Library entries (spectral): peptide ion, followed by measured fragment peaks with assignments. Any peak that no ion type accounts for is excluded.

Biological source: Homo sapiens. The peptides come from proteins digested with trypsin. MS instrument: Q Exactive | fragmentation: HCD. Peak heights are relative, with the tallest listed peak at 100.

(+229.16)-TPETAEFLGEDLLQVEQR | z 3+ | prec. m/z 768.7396
101.071 7 imm Q
102.055 22 imm E
120.081 100 imm F
158.092 8 y1-NH3+
175.119 40 y1+
187.071 6 internal GE
199.108 10 internal PE-CO
201.087 7 internal AE
227.102 20 internal PE
229.119 6 internal DL
230.170 27 cleaved tag
245.076 6 internal ED
302.099 10 internal GED
303.177 23 y2+
331.218 15 b1+
415.180 7 internal LGED
531.289 16 y4+
557.315 11 b3+
640.351 8 b4-H2O+
641.344 8 y5-H2O+
642.322 6 y5-NH3+
658.360 21 b4+
659.352 28 y5+
729.398 31 b5+
772.431 26 y6+
830.447 12 a6+
858.441 84 b6+
885.514 15 y7+
977.515 9 a7+
1000.548 16 y8+
1005.508 40 b7+
1118.598 6 b8+
1129.577 7 y9+
1186.608 37 y10+
Match confidence: 0.99

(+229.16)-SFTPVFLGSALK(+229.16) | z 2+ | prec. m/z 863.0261
120.081 17 imm F
169.133 7 internal PV-CO
197.129 9 internal PV
230.171 100 cleaved tag
289.208 12 a1+
317.203 26 b1+
344.196 6 internal PVF
376.276 51 y1+
436.278 10 a2+
446.259 3 b2-H2O+
464.271 33 b2+
489.362 21 y2+
537.325 19 a3+
547.311 7 b3-H2O+
560.399 10 y3+
565.319 50 b3+
647.426 8 y4+
704.451 30 y5+
733.441 9 a5+
743.440 3 b5-H2O+
761.443 19 b5+
817.541 17 y6+
854.006 3 precursor-H2O++
908.516 13 b6+
964.603 17 y7+
1021.588 8 b7+
1142.707 3 y9-H2O+
1160.727 31 y9+
1165.627 5 b9+
1261.760 3 y10+
1408.820 3 y11+
Match confidence: 0.99

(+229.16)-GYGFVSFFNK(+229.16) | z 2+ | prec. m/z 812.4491
120.081 26 imm F
136.076 8 imm Y
230.171 100 cleaved tag
287.192 10 b1+
376.276 30 y1+
422.262 6 a2+
450.255 5 b2+
490.319 8 y2+
507.277 7 b3+
626.351 10 a4+
637.389 8 y3+
654.348 14 b4+
725.415 3 a5+
753.416 8 b5+
784.457 5 y4+
840.445 8 b6+
871.486 9 y5+
1174.647 4 y8+
Match confidence: 0.99

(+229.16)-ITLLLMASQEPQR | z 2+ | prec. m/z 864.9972
101.071 11 imm Q
175.119 17 y1+
230.171 100 cleaved tag
315.260 25 a1+
343.255 32 b1+
383.204 19 y3-NH3+
400.231 28 y3+
444.302 22 b2+
557.388 18 b3+
670.472 25 b4+
744.367 6 y6+
783.555 21 b5+
815.395 6 y7+
914.599 10 b6+
946.436 13 y8+
985.625 6 b7+
1059.530 16 y9+
1172.606 16 y10+
1285.684 10 y11+
1329.761 5 b10+
1386.739 23 y12+
Match confidence: 0.99